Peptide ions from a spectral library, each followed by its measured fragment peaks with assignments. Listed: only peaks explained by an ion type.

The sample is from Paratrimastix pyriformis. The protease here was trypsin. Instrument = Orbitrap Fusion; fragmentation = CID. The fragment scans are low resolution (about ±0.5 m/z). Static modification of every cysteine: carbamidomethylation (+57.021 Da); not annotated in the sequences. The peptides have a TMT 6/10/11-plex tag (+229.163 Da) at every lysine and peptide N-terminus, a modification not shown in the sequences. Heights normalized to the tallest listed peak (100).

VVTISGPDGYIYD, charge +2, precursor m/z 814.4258
-----
• (297.2,50) = y2
• (301.2,6) = a1
• (329.4,13) = b1
• (410.2,34) = y3
• (428.3,30) = b2
• (529.3,15) = b3
• (614.3,5) = a4
• (642.4,96) = b4
• (643.5,9) = b4 isotope
• (711.6,5) = b5-H2O
• (729.4,36) = b5
• (786.4,15) = b6
• (805.3,16) = precursor-H2O 2+
• (842.4,11) = y7
• (899.4,35) = y8
• (986.4,41) = y9
• (998.6,6) = b8
• (1055.5,15) = b9
• (1081.6,5) = y10-H2O
• (1099.5,9) = y10
• (1200.7,26) = y11 or b10-H2O
• (1218.9,100) = b10
• (1299.7,9) = y12
• (1331.8,96) = b11
-----
Confidence in the match: almost certain, 99%

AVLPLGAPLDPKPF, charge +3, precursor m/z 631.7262
-----
• (263.1,8) = y2
• (359.3,10) = y4 2+
• (390.8,24) = b6 2+
• (426.3,15) = b7 2+
• (474.8,9) = b8 2+
• (513.4,7) = b3
• (521.8,100) = y7 2+
• (531.4,11) = b9 2+
• (557.4,5) = y8 2+
• (585.7,5) = y9 2+
• (588.9,7) = b10 2+
• (717.5,37) = y4
• (723.3,6) = b5
• (780.5,7) = b6
• (816.0,30) = b12 2+
• (832.6,11) = y5
• (851.7,81) = b7
• (1042.6,13) = y7
• (1043.5,2) = y7 isotope
• (1176.8,6) = b10
-----
Confidence in the match: almost certain, 99%